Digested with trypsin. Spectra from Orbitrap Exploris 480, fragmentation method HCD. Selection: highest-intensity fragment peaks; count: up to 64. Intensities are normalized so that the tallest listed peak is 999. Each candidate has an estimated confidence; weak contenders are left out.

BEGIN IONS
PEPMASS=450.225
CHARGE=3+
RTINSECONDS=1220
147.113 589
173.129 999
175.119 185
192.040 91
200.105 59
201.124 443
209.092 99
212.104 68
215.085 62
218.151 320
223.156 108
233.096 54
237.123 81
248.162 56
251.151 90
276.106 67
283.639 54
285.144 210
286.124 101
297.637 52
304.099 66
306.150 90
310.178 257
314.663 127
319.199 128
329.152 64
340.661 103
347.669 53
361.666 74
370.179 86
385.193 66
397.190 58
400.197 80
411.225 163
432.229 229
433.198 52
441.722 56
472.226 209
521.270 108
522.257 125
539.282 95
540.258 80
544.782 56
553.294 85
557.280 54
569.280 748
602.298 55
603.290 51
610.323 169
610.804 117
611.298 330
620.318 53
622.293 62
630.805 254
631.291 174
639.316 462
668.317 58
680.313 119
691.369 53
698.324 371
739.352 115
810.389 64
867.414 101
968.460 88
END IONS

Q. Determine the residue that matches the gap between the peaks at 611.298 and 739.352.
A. The observed gap, 128.054, agrees with the residue mass of glutamine (Q), 128.059.

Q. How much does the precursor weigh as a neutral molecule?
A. 1347.653 Da, from (m/z − 1.00728) × 3.

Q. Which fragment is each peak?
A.
- y1 +K, 147.113
- y2 +Y, 310.178
- y3 +T, 411.225
- y4 +Q, 539.282
- y5 +A, 610.323
- y9^2, 553.294
- y10^2 +D, 610.804
- y11^2 +G, 639.316
- b4, 400.197
- b6 +PN, 611.298
- b6^2, 306.150
- b7 +Q, 739.352
- b7^2, 370.179
- b8 +A, 810.389
- y4-H2O, 521.270
- y4-NH3, 522.257
- y9-NH3^2, 544.782
- y10-NH3^2, 602.298
- y11-NH3^2, 630.805
- b6-NH3^2, 297.637
- b7-NH3^2, 361.666

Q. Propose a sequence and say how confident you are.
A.
1. AGDRPNQAQTYK - 0.99

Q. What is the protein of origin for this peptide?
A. Ras oncogene (Bras2, Q5CCJ5), residues 4 to 15.

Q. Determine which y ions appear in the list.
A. y1, y2, y3, y4, y5, y9, y10 and y11.

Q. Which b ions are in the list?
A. b4, b6, b7 and b8.